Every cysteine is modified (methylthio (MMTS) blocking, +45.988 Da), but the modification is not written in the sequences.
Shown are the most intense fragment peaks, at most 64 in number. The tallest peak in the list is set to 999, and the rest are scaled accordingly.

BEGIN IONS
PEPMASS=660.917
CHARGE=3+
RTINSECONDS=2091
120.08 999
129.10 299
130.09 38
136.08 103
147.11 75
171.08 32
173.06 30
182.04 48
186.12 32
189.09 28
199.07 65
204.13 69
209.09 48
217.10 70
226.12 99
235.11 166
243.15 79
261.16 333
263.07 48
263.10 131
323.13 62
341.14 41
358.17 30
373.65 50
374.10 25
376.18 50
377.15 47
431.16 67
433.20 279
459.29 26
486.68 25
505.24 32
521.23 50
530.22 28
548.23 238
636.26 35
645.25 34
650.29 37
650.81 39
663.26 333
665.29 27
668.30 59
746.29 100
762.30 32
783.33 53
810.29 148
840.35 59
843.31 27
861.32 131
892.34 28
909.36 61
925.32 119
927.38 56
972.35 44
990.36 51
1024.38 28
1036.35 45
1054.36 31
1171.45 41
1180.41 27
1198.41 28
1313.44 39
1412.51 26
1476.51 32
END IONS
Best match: FDNKYDGSEDM[Oxidation]DDGDGGK (almost certain, 99%)
Elemental formula: C79H113N21O37S
Calculated monoisotopic mass: 1979.7327 Da
Bonds covered: 16 of 17
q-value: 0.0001
Neutral mass: 1979.729 Da
Stretches of unproven order: F1-D2
Assigned peaks: y1 +K at 147.11; y2 +G at 204.13; y3 +G at 261.16; y4 +D at 376.18; y5 +G at 433.20; y6 +D at 548.23; y7 +D at 663.26; y8 +M[Oxidation] at 810.29; y9 +D at 925.32; y10 +E at 1054.36; y12 +GS at 1198.41; y13 +D at 1313.44; y14 +Y at 1476.51; b2 +FD at 263.10; b3 +N at 377.15; b4 +K at 505.24; b5 +Y at 668.30; b6 +D at 783.33; b7 +G at 840.35; b8 +S at 927.38; b10 +ED at 1171.45; y1-H2O at 129.10; y1-NH3 at 130.09; y2-H2O at 186.12; y3-H2O at 243.15; y4-H2O at 358.17; y6-H2O at 530.22; y7-H2O at 645.25; y8-CH4SO at 746.29; y9-CH4SO at 861.32; y10-CH4SO at 990.36; y10-H2O at 1036.35; y12-H2O at 1180.41; y14-CH4SO at 1412.51; b5-H2O at 650.29; a2 at 235.11; int DG at 173.06; int DM[Oxidation] at 263.07; int DNKY at 521.23; Imm-F at 120.08; Imm-Y at 136.08

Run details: Sample origin: Marchantia polymorpha. Enzymatic digestion was performed using trypsin. The measurements used Orbitrap Exploris 480 as the mass spectrometer and HCD for fragmentation.